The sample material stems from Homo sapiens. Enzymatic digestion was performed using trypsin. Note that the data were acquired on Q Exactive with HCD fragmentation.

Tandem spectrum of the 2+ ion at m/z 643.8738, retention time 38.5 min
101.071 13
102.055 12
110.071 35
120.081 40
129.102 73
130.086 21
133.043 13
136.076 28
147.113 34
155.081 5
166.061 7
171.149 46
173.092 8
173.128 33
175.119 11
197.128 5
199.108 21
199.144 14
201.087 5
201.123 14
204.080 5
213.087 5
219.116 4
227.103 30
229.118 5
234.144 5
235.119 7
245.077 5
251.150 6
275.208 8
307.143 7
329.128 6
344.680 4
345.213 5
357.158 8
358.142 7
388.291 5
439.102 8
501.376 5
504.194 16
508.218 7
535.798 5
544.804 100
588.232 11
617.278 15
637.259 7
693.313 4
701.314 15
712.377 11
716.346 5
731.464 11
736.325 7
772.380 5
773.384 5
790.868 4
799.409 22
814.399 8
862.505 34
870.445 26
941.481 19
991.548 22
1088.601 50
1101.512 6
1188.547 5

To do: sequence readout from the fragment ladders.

The neutral mass of the precursor (m/z 643.8738, 2+) is 1285.733 Da.

With water plus a proton (19.018) as the starting point, the y ladder from the C-terminus reads:
y1 147.113: +128.095 = K
y2 275.208: +128.095 = K
y3 388.291: +113.083 = L/I
y4 501.376: +113.085 = L/I
y6 731.464: +230.088 = possibly E + T
y7 862.505: +131.041 = M
y8 991.548: +129.043 = E
y9 1088.601: +97.053 = P
Taking the last y ion from MH+ leaves 198.14 = possibly V + V

The steps fix [gap 198.14]PEM[gap 230.088]LLKK, where a mass stands for residues that they leave open. L is written for L/I.

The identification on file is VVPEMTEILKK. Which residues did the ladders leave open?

198.14: VV, 198.137 by calculation
230.088: TE, 230.090 by calculation
The peptide's calculated mass is 1285.732 Da.

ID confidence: 99%
Annotation: 102.055 (imm E); 129.102 (y1-H2O); 130.086 (y1-NH3); 147.113 (y1); 171.149 (a2); 199.144 (b2); 275.208 (y2); 358.142 (int PEM); 388.291 (y3); 501.376 (y4); 535.798 (y9-H2O++); 544.804 (y9++); 588.232 (int PEMTE); 701.314 (int PEMTEI); 731.464 (y6); 862.505 (y7); 991.548 (y8); 1088.601 (y9)